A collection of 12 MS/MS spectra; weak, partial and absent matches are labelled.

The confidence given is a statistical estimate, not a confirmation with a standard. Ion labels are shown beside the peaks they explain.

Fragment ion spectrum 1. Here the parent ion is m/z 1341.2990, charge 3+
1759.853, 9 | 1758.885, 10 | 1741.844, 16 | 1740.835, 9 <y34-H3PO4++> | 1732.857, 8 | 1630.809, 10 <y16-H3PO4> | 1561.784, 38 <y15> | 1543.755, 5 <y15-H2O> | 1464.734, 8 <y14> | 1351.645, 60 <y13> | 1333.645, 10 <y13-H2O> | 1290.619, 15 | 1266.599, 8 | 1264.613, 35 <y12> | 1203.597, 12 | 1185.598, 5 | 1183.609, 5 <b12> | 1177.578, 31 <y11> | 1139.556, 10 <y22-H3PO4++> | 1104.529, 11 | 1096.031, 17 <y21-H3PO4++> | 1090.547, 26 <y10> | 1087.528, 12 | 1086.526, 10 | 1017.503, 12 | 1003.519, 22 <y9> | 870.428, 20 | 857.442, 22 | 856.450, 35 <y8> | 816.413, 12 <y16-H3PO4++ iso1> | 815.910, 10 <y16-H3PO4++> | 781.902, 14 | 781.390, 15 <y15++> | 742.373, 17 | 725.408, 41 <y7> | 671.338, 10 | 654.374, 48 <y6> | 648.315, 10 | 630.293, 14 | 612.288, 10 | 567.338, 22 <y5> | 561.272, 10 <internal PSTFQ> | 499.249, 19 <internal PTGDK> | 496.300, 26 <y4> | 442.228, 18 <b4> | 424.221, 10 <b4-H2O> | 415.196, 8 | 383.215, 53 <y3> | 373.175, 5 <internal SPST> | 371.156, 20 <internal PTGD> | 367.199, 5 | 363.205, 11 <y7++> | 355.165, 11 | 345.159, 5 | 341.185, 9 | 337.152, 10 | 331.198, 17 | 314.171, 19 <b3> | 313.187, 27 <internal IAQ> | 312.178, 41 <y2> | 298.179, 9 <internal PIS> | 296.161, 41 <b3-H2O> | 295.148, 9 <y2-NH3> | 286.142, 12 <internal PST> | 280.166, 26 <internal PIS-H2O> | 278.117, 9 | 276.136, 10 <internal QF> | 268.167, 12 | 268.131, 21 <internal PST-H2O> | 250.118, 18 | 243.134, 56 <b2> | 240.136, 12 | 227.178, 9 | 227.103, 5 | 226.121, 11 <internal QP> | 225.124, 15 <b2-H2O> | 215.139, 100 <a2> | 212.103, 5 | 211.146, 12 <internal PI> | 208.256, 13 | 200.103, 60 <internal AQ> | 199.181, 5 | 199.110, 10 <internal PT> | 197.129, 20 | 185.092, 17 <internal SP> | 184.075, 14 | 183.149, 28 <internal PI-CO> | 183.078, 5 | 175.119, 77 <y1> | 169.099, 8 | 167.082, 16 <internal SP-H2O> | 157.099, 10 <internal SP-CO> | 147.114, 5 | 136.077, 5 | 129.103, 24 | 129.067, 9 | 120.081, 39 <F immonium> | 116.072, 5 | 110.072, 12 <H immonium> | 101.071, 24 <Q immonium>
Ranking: {"EIAQPTGDKTAAQFSVSPSTFQS[Phospho]PISSSSFMASALAHR picked at isotope +2": "85%", "EIAQPTGDKTAAQ[Deamidated]FSVSPSTFQS[Phospho]PISSSSFMASALAHR picked at isotope +1": "5%"}

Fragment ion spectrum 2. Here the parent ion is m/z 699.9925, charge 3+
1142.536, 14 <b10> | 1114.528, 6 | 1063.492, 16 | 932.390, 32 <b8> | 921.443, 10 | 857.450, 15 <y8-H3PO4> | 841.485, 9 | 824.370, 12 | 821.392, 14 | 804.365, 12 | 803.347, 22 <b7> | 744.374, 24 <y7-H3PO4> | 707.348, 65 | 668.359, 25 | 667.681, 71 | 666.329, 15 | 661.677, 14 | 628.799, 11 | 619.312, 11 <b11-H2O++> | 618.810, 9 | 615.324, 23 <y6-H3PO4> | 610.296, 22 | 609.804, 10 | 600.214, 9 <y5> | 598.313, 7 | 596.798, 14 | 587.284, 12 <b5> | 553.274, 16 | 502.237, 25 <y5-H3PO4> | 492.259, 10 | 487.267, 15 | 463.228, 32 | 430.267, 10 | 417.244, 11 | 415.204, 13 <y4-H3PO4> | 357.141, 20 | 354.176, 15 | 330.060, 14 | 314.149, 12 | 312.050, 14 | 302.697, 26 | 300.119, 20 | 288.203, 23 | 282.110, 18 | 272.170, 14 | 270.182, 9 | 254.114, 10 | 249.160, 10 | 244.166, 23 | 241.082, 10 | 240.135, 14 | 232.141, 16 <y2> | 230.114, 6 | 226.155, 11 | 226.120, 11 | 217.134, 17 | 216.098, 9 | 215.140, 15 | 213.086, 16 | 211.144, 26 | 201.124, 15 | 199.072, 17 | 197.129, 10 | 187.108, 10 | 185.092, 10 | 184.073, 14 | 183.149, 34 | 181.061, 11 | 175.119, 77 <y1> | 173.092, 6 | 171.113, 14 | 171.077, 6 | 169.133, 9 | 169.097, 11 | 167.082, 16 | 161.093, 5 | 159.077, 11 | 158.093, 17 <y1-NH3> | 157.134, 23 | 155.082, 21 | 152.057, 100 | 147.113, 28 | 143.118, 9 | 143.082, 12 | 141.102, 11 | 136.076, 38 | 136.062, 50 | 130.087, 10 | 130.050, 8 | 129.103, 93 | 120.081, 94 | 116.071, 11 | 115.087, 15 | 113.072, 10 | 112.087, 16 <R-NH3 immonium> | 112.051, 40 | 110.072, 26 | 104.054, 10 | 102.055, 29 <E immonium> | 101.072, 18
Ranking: {"ARTEETDEPLLELSNS[Phospho]GR picked at isotope +1": "80%", "ARTEETDEPLLELS[Phospho]NSGR picked at isotope +1": "10%"}

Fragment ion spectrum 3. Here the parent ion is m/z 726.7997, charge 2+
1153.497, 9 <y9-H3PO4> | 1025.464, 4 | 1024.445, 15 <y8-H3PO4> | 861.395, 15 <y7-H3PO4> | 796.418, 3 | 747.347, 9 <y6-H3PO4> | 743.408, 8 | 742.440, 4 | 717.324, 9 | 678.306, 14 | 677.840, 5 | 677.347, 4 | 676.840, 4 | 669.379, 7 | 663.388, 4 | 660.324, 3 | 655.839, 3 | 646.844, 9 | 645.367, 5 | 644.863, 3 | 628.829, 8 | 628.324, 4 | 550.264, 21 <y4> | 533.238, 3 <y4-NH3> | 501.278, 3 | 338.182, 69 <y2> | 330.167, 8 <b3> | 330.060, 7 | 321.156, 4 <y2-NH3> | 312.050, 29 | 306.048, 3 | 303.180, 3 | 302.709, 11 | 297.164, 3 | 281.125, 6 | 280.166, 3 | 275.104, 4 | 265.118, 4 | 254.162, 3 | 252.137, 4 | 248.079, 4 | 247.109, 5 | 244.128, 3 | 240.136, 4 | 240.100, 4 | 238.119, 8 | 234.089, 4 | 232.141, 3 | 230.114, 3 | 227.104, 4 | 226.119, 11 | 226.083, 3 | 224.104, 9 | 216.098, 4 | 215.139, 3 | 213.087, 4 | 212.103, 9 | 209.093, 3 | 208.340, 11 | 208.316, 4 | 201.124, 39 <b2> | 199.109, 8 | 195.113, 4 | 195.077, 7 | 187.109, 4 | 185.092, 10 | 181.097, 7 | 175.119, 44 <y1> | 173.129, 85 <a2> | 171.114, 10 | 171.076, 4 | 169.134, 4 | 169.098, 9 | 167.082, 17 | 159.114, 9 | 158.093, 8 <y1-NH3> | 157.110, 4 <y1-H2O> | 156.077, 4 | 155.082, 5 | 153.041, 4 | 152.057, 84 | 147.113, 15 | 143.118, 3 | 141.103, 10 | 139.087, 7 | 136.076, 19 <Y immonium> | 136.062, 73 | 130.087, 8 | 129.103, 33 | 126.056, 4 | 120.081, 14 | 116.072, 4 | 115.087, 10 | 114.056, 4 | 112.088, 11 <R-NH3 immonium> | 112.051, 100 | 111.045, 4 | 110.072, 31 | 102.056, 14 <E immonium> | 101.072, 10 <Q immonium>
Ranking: {"SLEYNS[Phospho]QPDYR picked at isotope +1": "40%"}

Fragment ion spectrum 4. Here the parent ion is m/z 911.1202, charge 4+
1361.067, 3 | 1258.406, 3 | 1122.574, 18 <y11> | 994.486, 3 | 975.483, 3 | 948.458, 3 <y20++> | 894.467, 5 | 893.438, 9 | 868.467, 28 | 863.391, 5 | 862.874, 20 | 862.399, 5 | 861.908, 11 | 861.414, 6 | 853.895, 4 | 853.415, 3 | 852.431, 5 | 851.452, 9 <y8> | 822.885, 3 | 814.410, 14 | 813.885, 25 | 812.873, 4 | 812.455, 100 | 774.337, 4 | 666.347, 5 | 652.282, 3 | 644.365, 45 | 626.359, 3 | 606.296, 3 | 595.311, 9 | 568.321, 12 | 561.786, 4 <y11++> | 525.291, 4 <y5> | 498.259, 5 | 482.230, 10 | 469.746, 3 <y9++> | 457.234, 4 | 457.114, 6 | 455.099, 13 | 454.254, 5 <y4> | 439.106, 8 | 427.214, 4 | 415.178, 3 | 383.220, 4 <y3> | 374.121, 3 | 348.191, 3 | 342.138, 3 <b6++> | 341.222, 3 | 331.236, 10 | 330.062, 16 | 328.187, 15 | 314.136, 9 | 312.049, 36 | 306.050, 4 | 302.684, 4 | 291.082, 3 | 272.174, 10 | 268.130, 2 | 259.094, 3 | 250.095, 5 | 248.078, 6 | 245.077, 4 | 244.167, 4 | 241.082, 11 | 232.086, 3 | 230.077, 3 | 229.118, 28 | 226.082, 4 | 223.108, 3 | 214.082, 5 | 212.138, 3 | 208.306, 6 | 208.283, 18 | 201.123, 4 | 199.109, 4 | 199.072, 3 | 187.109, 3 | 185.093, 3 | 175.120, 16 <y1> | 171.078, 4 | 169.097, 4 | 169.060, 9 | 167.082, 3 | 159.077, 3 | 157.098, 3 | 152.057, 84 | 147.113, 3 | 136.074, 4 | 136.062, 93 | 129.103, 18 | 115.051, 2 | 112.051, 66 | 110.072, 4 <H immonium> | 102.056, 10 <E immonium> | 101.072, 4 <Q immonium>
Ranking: {"KQS[Phospho]STAS[Phospho]DESVEAVS[Phospho]PTSSAGGTDPSSPTQAAAHR": "20%", "KQS[Phospho]STASDES[Phospho]VEAVS[Phospho]PTSSAGGTDPSSPTQAAAHR": "20%", "KQSSTAS[Phospho]DES[Phospho]VEAVS[Phospho]PTSSAGGTDPSSPTQAAAHR": "15%"}

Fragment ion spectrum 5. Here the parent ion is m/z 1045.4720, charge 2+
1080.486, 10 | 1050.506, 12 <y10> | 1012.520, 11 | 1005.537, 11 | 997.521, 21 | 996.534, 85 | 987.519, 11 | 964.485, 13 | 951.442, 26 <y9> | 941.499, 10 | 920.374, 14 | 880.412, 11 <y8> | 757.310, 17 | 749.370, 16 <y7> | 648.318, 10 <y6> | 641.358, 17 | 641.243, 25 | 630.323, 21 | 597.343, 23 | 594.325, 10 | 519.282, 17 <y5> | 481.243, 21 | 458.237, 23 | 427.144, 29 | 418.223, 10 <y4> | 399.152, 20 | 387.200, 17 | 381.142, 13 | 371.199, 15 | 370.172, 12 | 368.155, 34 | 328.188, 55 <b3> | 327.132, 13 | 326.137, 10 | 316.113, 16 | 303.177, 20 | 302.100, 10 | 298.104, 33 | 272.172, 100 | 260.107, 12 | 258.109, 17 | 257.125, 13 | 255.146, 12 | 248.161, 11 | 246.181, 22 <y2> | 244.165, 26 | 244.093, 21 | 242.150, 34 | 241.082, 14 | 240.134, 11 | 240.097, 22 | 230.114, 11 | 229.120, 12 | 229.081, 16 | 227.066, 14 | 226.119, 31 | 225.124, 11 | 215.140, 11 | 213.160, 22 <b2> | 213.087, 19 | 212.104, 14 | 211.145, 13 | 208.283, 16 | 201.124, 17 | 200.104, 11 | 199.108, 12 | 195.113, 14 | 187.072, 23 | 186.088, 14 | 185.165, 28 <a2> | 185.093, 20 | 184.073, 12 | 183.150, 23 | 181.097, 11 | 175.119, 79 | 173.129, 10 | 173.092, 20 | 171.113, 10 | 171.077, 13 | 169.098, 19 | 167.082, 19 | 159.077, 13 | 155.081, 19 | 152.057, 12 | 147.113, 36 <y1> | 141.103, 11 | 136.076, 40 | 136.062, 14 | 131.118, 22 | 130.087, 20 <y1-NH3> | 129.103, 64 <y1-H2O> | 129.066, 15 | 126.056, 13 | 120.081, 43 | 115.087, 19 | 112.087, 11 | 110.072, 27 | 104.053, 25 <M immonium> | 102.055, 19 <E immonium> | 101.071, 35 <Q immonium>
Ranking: {"VLDMQDGS[Phospho]IVAMTETGDVK picked at isotope +1": "98%"}

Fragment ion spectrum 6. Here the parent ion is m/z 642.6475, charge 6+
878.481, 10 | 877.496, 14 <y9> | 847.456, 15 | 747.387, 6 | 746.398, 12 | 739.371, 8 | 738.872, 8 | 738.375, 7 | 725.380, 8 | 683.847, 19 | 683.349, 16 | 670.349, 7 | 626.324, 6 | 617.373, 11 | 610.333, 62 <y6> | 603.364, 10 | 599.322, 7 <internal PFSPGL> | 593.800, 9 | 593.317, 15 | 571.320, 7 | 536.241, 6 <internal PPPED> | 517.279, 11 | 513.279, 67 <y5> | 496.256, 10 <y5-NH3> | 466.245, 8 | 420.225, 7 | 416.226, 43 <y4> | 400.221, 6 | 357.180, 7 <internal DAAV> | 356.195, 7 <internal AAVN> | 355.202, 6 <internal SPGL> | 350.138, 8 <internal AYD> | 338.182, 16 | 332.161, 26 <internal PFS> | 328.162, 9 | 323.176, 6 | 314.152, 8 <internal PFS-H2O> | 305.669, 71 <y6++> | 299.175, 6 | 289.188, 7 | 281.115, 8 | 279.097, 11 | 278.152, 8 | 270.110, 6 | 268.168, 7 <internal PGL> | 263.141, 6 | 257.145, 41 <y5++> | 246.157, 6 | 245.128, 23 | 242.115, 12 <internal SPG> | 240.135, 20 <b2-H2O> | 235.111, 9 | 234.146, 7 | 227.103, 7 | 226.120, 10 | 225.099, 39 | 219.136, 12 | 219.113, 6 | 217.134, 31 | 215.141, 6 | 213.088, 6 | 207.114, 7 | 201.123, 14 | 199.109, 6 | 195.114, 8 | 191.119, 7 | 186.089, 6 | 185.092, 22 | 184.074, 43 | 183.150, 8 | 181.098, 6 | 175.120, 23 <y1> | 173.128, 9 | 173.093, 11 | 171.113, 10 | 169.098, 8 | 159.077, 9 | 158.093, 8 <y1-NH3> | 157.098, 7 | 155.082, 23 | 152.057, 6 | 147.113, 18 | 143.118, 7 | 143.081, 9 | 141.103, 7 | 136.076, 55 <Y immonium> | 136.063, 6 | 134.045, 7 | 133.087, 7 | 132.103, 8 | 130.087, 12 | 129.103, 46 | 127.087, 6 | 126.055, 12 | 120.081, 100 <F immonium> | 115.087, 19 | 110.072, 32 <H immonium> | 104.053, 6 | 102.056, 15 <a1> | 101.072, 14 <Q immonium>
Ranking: {"EKT[Phospho]PPPEDAAVNPLHQTLAYDATTPFSPGLPPPSGR picked at isotope +2": "35%", "EKT[Phospho]PPPEDAAVN[Deamidated]PLHQTLAYDATTPFSPGLPPPSGR picked at isotope +1": "20%"}

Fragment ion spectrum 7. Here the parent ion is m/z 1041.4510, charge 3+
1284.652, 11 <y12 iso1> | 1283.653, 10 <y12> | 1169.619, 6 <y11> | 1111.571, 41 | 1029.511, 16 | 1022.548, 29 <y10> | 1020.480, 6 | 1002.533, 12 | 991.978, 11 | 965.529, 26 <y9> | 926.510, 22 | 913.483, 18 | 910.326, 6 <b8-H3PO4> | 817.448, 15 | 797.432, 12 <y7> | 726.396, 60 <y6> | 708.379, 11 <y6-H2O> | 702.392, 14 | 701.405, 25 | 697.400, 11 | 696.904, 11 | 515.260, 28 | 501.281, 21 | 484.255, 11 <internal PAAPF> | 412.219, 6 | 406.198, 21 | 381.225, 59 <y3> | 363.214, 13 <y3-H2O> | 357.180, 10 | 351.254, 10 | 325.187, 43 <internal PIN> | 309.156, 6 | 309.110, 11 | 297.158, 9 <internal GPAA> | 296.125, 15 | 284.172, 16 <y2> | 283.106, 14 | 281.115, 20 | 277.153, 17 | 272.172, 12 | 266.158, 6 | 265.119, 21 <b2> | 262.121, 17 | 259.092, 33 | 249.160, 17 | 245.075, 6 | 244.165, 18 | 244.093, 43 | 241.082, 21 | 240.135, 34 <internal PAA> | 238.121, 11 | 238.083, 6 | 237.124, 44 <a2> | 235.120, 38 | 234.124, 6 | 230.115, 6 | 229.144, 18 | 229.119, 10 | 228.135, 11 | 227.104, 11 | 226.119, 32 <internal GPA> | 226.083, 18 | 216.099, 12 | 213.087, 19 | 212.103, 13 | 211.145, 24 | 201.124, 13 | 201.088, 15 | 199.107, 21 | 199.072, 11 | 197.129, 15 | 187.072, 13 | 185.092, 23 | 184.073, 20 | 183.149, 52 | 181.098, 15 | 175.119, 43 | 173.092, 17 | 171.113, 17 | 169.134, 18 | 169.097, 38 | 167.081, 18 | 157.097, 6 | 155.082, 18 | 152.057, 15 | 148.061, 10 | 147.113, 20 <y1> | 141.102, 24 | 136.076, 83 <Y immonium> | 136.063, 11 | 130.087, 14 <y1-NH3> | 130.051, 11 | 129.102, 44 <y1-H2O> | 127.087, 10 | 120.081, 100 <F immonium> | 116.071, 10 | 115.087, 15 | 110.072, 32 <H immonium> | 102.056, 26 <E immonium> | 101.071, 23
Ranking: {"TYAS[Phospho]ENDM[Oxidation]PSEGSYPINFGPAAPFTPHK picked at isotope +1": "45%", "TYASENDM[Oxidation]PSEGS[Phospho]YPINFGPAAPFTPHK picked at isotope +1": "20%", "TYASENDM[Oxidation]PS[Phospho]EGSYPINFGPAAPFTPHK picked at isotope +1": "15%", "TYASENDM[Oxidation]PSEGSY[Phospho]PINFGPAAPFTPHK picked at isotope +1": "5%"}

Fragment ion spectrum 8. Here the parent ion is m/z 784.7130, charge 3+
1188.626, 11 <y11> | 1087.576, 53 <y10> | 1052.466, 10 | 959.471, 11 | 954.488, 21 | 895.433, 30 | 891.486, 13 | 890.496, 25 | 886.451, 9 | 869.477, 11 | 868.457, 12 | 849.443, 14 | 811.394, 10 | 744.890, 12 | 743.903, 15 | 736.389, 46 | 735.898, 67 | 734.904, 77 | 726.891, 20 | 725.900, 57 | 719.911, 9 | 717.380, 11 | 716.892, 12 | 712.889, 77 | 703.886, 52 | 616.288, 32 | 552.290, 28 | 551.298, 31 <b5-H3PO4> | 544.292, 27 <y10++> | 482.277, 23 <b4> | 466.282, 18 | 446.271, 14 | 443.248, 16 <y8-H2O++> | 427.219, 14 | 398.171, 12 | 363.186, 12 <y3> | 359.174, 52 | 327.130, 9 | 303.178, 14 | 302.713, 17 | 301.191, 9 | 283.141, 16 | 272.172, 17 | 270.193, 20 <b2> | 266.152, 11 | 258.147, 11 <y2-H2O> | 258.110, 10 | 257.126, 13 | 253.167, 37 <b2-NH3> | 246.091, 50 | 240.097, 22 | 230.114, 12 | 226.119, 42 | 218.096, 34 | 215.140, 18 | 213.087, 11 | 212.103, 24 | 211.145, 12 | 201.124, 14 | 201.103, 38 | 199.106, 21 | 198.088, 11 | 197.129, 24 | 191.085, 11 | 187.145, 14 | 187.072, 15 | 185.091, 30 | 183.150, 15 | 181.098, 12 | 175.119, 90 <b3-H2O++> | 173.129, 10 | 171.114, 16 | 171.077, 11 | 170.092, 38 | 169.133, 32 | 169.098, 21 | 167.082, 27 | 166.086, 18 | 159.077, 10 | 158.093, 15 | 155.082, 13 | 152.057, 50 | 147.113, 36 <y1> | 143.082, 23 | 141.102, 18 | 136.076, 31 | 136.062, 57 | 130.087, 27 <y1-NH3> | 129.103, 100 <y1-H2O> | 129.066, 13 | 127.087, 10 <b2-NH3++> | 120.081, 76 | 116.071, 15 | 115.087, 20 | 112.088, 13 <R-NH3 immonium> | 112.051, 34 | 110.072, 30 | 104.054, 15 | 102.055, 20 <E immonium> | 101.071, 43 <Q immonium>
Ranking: {"IRPDS[Phospho]PSTTQTPSSTRPVSEK picked at isotope +1": "75%", "IRPDSPS[Phospho]TTQTPSSTRPVSEK picked at isotope +1": "5%"}

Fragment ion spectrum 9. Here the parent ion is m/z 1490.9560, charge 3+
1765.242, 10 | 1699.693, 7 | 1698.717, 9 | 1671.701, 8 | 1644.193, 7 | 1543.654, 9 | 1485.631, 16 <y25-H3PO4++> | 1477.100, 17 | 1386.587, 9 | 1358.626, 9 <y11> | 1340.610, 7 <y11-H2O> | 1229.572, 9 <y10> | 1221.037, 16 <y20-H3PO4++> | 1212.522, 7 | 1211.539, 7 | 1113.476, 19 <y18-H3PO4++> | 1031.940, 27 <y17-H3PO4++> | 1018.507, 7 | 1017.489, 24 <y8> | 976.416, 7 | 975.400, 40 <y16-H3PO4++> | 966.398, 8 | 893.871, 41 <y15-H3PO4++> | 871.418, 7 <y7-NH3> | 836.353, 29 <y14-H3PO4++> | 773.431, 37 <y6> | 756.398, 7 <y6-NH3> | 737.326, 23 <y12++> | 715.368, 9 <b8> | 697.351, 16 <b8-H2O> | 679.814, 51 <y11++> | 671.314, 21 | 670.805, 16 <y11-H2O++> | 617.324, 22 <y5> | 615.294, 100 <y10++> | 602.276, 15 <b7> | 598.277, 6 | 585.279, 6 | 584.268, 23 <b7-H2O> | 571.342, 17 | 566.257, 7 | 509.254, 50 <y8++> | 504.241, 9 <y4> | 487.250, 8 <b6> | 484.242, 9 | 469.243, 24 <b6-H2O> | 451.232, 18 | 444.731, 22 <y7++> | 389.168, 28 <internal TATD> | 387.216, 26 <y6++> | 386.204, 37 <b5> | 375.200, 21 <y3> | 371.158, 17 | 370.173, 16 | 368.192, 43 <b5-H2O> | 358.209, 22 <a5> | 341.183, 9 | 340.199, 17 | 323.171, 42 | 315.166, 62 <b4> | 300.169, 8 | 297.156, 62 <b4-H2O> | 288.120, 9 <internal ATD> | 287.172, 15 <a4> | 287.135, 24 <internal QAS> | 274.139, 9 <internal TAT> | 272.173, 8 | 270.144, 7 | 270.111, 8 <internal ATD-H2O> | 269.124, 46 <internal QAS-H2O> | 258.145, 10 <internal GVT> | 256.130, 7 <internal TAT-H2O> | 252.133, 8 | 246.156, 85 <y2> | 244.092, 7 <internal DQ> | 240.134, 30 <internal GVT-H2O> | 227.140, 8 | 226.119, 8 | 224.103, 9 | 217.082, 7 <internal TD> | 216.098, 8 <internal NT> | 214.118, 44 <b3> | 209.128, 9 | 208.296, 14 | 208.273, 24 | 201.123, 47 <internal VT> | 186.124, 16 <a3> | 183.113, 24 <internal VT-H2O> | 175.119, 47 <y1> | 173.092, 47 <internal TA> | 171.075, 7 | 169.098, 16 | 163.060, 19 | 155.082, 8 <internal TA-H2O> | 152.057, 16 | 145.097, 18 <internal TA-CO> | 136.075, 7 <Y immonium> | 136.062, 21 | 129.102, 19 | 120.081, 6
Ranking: {"GGVTATDIEDQTVDQASNENTYLYDS[Phospho]EDEPDEDRLEEAR picked at isotope +1": "99%"}

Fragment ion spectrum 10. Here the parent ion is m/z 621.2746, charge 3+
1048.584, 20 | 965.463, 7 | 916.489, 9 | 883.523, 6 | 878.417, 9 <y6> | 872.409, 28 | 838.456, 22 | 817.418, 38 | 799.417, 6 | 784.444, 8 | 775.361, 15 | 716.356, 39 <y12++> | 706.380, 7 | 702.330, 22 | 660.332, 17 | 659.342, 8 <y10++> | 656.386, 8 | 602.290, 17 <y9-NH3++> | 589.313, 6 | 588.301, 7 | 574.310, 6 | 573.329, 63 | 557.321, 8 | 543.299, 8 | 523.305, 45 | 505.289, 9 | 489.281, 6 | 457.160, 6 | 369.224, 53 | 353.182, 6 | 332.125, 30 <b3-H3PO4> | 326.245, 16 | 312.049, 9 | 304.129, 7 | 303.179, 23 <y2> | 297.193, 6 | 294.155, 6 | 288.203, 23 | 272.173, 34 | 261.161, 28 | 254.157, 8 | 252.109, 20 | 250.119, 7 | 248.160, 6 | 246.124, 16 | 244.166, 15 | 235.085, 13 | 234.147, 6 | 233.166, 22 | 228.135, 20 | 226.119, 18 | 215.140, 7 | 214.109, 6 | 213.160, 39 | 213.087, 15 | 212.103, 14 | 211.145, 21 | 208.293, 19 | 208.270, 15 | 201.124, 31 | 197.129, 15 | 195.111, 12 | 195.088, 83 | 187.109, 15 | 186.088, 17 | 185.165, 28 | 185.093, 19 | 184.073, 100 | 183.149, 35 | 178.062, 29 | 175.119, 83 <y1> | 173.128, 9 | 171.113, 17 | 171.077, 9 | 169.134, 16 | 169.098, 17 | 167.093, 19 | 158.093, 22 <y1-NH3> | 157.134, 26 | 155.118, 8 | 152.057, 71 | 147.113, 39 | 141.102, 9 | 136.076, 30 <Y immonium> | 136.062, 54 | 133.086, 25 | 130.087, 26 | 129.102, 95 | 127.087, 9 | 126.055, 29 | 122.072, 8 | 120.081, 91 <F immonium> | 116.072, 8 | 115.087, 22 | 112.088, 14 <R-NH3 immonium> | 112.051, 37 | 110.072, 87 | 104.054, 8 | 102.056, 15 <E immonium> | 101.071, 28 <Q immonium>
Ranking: {"S[Phospho]DFGGPSRVPYWEQR picked at isotope +1": "50%"}

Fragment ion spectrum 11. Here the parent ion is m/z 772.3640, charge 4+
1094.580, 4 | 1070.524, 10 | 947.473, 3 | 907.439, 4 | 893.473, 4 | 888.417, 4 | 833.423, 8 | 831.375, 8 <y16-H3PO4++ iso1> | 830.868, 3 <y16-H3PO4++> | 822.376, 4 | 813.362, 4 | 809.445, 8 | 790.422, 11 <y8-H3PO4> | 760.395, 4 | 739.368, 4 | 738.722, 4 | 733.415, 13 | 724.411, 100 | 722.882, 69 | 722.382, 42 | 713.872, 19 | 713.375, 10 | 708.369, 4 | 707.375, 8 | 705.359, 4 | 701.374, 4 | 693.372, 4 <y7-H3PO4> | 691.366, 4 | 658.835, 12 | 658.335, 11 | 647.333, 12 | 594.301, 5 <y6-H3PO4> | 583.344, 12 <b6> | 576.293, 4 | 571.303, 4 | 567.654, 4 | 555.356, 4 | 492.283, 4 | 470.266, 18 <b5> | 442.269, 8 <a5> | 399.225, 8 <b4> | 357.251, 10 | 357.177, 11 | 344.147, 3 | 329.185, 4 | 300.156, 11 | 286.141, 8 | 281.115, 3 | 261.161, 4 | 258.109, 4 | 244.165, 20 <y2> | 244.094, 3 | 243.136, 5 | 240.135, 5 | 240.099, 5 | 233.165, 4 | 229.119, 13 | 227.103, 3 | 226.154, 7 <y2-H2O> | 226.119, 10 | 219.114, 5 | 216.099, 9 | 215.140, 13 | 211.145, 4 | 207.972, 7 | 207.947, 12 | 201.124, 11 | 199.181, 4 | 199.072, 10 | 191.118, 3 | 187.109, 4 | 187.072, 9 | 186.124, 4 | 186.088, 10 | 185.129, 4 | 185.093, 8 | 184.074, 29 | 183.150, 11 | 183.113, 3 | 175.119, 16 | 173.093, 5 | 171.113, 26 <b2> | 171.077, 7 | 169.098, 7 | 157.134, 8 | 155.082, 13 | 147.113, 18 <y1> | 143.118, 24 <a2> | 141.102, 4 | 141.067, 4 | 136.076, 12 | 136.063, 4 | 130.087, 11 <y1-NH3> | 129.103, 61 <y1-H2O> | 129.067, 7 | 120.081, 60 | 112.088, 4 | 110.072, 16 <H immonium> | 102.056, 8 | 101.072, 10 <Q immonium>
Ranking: {"LGLDAILGQSSTAVSNTDGKTS[Phospho]PVGSHS[Phospho]PK picked at isotope +2": "30%", "LGLDAILGQSSTAVSNTDGKTS[Phospho]PVGS[Phospho]HSPK picked at isotope +2": "15%", "LGLDAILGQSSTAVSNTDGKT[Phospho]SPVGSHS[Phospho]PK picked at isotope +2": "10%", "LGLDAILGQSSTAVS[Phospho]NTDGKTSPVGSHS[Phospho]PK picked at isotope +2": "10%"}

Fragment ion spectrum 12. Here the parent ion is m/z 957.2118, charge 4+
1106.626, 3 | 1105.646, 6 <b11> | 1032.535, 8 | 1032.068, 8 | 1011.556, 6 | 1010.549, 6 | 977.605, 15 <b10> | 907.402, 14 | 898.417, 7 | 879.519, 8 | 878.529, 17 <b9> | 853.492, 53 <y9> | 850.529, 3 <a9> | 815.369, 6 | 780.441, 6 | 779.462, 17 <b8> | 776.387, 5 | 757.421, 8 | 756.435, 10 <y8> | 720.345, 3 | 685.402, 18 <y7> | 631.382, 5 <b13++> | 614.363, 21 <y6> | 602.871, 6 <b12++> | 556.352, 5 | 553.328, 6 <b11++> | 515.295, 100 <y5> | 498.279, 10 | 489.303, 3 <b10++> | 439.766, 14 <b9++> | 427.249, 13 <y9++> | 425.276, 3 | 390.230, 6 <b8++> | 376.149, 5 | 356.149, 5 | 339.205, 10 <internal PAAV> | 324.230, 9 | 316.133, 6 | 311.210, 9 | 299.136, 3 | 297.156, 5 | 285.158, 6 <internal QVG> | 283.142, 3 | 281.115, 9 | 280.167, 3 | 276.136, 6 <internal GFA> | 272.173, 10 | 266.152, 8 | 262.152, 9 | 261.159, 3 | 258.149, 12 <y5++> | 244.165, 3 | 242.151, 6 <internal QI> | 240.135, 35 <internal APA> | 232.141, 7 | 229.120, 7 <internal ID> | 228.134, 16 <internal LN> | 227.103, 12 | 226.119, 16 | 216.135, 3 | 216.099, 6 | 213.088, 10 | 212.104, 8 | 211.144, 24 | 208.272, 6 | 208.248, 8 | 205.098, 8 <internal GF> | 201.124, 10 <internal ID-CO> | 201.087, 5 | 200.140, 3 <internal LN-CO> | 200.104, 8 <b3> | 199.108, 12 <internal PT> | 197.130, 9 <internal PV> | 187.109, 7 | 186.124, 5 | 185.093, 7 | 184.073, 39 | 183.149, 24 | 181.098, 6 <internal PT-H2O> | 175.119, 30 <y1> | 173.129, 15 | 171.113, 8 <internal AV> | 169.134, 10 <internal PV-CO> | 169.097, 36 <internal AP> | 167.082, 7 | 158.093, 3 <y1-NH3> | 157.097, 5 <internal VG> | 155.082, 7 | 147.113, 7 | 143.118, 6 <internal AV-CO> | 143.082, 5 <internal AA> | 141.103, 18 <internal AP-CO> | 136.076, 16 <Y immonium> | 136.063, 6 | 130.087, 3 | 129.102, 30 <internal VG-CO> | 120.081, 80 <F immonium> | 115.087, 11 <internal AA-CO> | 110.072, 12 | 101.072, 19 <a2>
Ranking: {"AGARPVLNVVQVGFAQIDYS[Phospho]GSTSGDDDAPAAVPTAAR picked at isotope +2": "25%", "AGARPVLNVVQVGFAQIDY[Phospho]SGSTSGDDDAPAAVPTAAR picked at isotope +2": "20%", "AGARPVLNVVQVGFAQIDYSGS[Phospho]TSGDDDAPAAVPTAAR picked at isotope +2": "15%", "AGARPVLNVVQVGFAQIDYSGSTS[Phospho]GDDDAPAAVPTAAR picked at isotope +2": "15%"}

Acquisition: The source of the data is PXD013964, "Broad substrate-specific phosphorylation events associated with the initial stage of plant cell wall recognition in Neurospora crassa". The sample was prepared from Neurospora crassa. Digestion enzyme: trypsin. For these measurements the instrument was Q Exactive.